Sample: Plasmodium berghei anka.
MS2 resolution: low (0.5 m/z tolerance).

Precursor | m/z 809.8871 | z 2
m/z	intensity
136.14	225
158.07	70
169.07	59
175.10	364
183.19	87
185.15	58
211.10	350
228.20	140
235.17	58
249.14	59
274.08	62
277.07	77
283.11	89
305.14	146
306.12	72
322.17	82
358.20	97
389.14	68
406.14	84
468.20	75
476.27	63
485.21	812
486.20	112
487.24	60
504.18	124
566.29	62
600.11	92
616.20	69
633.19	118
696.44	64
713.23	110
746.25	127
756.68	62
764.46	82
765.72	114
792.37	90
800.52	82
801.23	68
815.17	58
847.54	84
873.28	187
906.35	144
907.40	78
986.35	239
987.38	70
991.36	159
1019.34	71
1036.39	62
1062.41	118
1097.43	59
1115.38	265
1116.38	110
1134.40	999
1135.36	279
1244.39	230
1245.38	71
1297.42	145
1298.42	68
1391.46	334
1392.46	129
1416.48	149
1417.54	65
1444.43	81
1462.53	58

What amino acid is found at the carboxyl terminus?
Arginine, i.e. R.

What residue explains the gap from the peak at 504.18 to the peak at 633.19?
Gap of 129.01 observed, consistent with residue mass 129.04 for glutamate (E).

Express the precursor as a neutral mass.
1617.760 Da. Working: subtract the proton mass 1.00728 from the m/z, then multiply by 2.

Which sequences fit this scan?
1) ARFEELC[+57.0215]IDYFR 99%

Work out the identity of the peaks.
136.14 imm(Y) | 158.07 y1-NH3+ | 175.10 y1+ | 211.10 b2-NH3+ | 228.20 b2+ | 305.14 y2-NH3+ | 322.17 y2+ | 358.20 b3-NH3+ | 468.20 y3-NH3+ | 476.27 a4+ | 485.21 y3+ | 504.18 b4+ | 600.11 y4+ | 616.20 b5-NH3+ | 633.19 b5+ | 696.44 y10++ | 713.23 y5+ | 746.25 b6+ | 800.52 precursor-H2O++ | 873.28 y6+ | 906.35 b7+ | 907.40 b7+ 13C | 986.35 y7+ | 987.38 y7+ 13C | 991.36 a8+ | 1019.34 b8+ | 1097.43 y8-H2O+ | 1115.38 y8+ | 1134.40 b9+ | 1135.36 b9+ 13C | 1244.39 y9+ | 1245.38 y9+ 13C | 1297.42 b10+ | 1298.42 b10+ 13C | 1391.46 y10+ | 1392.46 y10+ 13C | 1444.43 b11+

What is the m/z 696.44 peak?
m/z 696.44 is labelled y10++, which refers to the last 10 residues (FEELCIDYFR), charge 2+.

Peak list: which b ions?
b2, b4, b5, b6, b7, b8, b9, b10 and b11.

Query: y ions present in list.
y1, y2, y3, y4, y5, y6, y7, y8, y9 and y10.

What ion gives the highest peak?
You are looking at b9+ at m/z 1134.40, which corresponds to the first 9 residues (ARFEELCID), charge 1+.